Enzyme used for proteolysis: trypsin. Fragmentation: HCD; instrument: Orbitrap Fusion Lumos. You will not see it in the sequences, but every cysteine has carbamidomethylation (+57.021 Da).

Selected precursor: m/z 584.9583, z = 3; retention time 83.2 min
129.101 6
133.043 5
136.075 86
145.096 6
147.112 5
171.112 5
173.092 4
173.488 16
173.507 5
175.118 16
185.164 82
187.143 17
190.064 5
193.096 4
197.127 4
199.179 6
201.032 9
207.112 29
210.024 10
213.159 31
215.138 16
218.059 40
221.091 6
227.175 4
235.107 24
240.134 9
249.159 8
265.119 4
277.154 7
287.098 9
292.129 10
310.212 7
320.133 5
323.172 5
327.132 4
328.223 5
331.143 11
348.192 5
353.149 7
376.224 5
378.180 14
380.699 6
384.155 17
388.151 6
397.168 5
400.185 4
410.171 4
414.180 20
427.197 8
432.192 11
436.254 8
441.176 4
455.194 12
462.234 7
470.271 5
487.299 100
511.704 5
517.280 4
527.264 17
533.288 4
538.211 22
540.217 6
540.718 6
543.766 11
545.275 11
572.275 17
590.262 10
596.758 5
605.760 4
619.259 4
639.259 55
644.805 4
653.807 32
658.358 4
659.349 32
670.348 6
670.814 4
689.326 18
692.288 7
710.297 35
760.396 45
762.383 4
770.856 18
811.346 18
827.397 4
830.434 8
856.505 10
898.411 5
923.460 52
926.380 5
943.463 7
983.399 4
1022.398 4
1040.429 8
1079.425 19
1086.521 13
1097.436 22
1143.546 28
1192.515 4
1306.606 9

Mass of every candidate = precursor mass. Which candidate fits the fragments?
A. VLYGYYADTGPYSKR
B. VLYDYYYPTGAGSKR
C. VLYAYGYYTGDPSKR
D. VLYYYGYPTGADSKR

C, VLYAYGYYTGDPSKR. The b and y ions that match come to 9 for A, 7 for B, 18 for C and 6 for D.

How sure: 0.99
Peak annotations:
136.08	Imm-Y
175.12	y1
185.16	a2
193.10	int(YG-CO)
207.11	int(YA-CO)
213.16	b2
221.09	int(YG)
235.11	int(YA)
249.16	int(LY-CO)
265.12	int(YT)
277.15	int(LY)
292.13	int(AYG)
327.13	int(YY)
348.19	int(LYA)
376.22	b3
380.70	y7++
384.16	int(YGY)
455.19	int(YAYG)
462.23	y8++
470.27	y4-NH3
487.30	y4
543.77	y9++
572.28	y10++
644.81	y11-H2O++
653.81	y11++
659.35	y6
689.33	y12++
760.40	y7
770.86	y13++
827.40	y14++
923.46	y8
1086.52	y9
1143.55	y10
1306.61	y11
Probable co-eluting peptide: GCITIIGGGDTATCCAK, charge 3, m/z 585.60; its peaks: y1 147.11, b2 218.06, b3 331.14, y3 378.18, b4 432.19, y4 538.21, b5 545.28, y5 639.26, b6 658.36, y6 710.30, y7 811.35, y9 983.40, y11 1097.44